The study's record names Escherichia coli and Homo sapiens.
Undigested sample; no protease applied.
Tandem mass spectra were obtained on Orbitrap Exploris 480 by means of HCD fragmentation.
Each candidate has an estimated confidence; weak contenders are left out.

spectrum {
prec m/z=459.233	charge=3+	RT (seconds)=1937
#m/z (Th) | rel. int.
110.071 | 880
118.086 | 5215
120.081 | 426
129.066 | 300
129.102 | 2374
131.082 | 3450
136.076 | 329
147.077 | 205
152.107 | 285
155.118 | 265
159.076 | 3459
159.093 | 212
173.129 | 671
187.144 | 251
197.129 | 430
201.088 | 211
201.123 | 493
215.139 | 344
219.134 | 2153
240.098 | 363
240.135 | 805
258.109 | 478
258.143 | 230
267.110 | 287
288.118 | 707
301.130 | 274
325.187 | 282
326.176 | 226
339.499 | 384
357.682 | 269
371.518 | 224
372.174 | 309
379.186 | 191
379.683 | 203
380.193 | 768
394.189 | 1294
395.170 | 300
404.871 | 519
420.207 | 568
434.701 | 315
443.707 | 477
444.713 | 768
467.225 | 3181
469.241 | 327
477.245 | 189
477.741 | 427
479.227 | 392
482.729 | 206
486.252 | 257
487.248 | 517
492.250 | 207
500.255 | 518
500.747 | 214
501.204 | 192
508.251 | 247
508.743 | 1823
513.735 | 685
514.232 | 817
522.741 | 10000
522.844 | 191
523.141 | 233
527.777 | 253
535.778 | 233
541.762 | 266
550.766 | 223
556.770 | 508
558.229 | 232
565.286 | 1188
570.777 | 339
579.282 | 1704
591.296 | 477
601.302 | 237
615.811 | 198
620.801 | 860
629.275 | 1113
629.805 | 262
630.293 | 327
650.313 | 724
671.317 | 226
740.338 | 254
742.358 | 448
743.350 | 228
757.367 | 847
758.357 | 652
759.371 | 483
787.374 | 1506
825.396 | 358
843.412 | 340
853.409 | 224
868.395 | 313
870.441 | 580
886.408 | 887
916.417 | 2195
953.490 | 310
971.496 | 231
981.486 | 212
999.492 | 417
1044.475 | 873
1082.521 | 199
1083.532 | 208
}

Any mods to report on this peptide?
Modifications to report: none.

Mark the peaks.
mz,ion
118.086,y(1)
219.134,y(2)
159.076,b(2)
288.118,b(3)
487.248,b(5)
650.313,b(6)
787.374,b(7)
394.189,b(7) 2+
916.417,b(8)
1044.475,b(9)
522.741,b(9) 2+
579.282,b(10) 2+
629.805,b(11) 2+
201.123,y(2)-H2O
535.778,y(9)-H2O 2+
469.241,b(5)-H2O
513.735,b(9)-H2O 2+
514.232,b(9)-NH3 2+
620.801,b(11)-H2O 2+
131.082,a(2)
187.144,int LT-CO
197.129,int LT-H2O
201.088,int AE
215.139,int LT
240.098,int EQ-H2O
240.135,int EK-H2O
258.109,int EQ
258.143,int EK
267.110,int HE
301.130,int YH
508.251,int HEQL
558.229,int YHEQ
110.071,imm. H
136.076,imm. Y

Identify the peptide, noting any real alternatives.
1) SAEKAYHEQLTV | firm